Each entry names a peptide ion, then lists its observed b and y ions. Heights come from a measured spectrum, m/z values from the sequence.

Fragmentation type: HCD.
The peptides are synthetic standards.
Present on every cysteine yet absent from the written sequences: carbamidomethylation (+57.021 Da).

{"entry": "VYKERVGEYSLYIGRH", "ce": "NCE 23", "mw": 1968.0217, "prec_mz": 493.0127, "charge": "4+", "peaks": [[369.1993, 100, "y3"], [482.2834, 91, "y4"], [662.8484, 64, "b11++"], [569.6373, 60, "y14+++"], [606.3064, 42, "b10++"], [323.1770, 38, "y5++"], [241.6453, 35, "y4++"], [645.3467, 31, "y5"], [744.3801, 28, "b12++"], [623.9917, 27, "y15+++"], [263.1390, 19, "b2"], [156.0768, 10, "y1"], [597.7988, 10, "y10++"], [605.3247, 10, "b15+++"], [526.9390, 8, "y13+++"], [562.7904, 8, "b9++"], [379.7190, 4, "y6++"], [185.1033, 3, "y3++"], [404.5400, 3, "b10+++"], [481.2587, 3, "b8++"], [312.1779, 2, "y2"], [496.5891, 2, "b12+++"], [504.7667, 2, "y8++"], [647.3329, 2, "y11++"], [423.2350, 1, "y7++"], [534.2838, 1, "b13+++"], [758.4308, 1, "y6"], [1324.6896, 1, "b11"]]}

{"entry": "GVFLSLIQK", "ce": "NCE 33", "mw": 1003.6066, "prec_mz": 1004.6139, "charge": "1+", "peaks": [[304.1656, 100, "b3"], [504.2816, 62, "b5"], [388.2554, 61, "y3"], [617.3657, 49, "b6"], [588.3715, 47, "y5"], [275.1714, 43, "y2"], [501.3395, 38, "y4"], [417.2496, 36, "b4"], [701.4556, 18, "y6"], [730.4498, 15, "b7"], [848.5240, 15, "y7"], [147.1128, 9, "y1"], [157.0972, 7, "b2"], [858.5084, 3, "b8"]]}

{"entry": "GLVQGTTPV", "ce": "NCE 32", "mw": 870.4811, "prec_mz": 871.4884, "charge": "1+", "peaks": [[215.1390, 100, "y2"], [270.1812, 34, "b3"], [316.1867, 33, "y3"], [171.1128, 18, "b2"], [657.3566, 17, "b7"], [602.3144, 13, "y6"], [455.2613, 12, "b5"], [556.3090, 11, "b6"], [398.2398, 10, "b4"], [701.3828, 2, "y7"]]}

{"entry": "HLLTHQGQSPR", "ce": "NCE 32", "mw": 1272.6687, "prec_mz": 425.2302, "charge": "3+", "peaks": [[544.2838, 100, "y5"], [672.3423, 59, "y6"], [251.1503, 44, "b2"], [405.2043, 33, "y7++"], [272.1717, 24, "y2"], [359.2037, 20, "y3"], [465.2820, 18, "b4"], [487.2623, 14, "y4"], [175.1190, 13, "y1"], [455.7281, 13, "y8++"], [512.2701, 11, "y9++"], [568.8122, 11, "y10++"], [602.3409, 11, "b5"], [364.2343, 10, "b3"], [809.4012, 10, "y7"], [301.6741, 9, "b5++"], [394.2141, 9, "b7++"], [910.4490, 9, "y8"], [365.7034, 6, "b6++"]]}

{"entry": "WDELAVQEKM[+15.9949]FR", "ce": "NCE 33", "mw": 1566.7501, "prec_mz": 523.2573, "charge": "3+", "peaks": [[512.7659, 100, "y8++"], [691.3427, 75, "y11++"], [569.3079, 66, "y9++"], [477.2473, 62, "y7++"], [854.4189, 61, "y6"], [633.8292, 48, "y10++"], [726.3604, 47, "y5"], [597.3177, 33, "y4"], [953.4873, 25, "y7"], [469.2228, 24, "y3"], [302.1135, 23, "b2"], [427.7131, 22, "y6++"], [1024.5244, 21, "y8"], [175.1190, 20, "y1"], [322.1874, 20, "y2"], [299.1625, 12, "y4++"], [431.1561, 9, "b3"], [697.3265, 5, "b11++"], [363.6838, 3, "y5++"], [1137.6085, 3, "y9"], [615.2773, 2, "b5"]]}

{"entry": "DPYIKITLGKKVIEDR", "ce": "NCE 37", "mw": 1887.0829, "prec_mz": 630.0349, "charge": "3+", "peaks": [[631.3409, 100, "y5"], [175.1190, 74, "y1"], [700.4352, 66, "y12++"], [376.1503, 62, "b3"], [759.4359, 59, "y6"], [532.2725, 57, "y4"], [290.1459, 46, "y2"], [756.9772, 43, "y13++"], [944.5452, 41, "b8"], [636.3877, 39, "y11++"], [213.0870, 36, "b2"], [579.8457, 35, "y10++"], [1158.6841, 27, "y10"], [838.5089, 25, "y14++"], [419.1885, 16, "y3"], [1057.6365, 14, "y9"], [529.3218, 13, "y9++"], [380.2216, 12, "y6++"], [887.5309, 12, "y7"], [472.7762, 10, "b8++"], [489.2344, 10, "b4"], [1271.7682, 8, "y11"], [444.2691, 6, "y7++"], [831.4611, 5, "b7"], [730.4134, 4, "b6"], [617.3293, 2, "b5"]]}

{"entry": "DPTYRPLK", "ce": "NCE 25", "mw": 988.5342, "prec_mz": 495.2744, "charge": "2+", "peaks": [[437.7609, 100, "y7++"], [777.4617, 12, "y6"], [676.4141, 9, "y5"], [389.2345, 7, "y6++"], [147.1128, 4, "y1"], [213.0870, 4, "b2"], [843.4359, 4, "b7"], [314.1347, 3, "b3"], [357.2496, 3, "y3"], [513.3508, 3, "y4"], [633.2991, 2, "b5"], [422.2216, 1, "b7++"]]}